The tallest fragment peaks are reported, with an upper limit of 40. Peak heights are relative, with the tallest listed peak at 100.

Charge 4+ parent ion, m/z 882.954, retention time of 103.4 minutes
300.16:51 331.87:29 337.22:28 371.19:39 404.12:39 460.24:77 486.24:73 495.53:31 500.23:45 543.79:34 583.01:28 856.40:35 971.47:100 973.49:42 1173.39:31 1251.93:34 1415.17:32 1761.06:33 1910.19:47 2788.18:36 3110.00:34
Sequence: [Carbamidomethyl]-IEAELQDIC[Carbamidomethyl]NDVLELLDKYLIPNATQPESK
Probability: 0.40
Observed mass: 3527.787 Da
Peaks accounted for: 460.24 y4 | 971.47 y9 | 486.24 y9(2+) | 300.16 b2 | 371.19 b3 | 500.23 b4 | 856.40 b7

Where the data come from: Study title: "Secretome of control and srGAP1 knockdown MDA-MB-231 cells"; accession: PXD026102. Sample origin: Homo sapiens. Sample conditions: strain: MDA-MB-231; material: conditioned medium (secretome); health: breast cancer; time: 48 h conditioning. Proteolysis: trypsin. Measured on Q Exactive HF.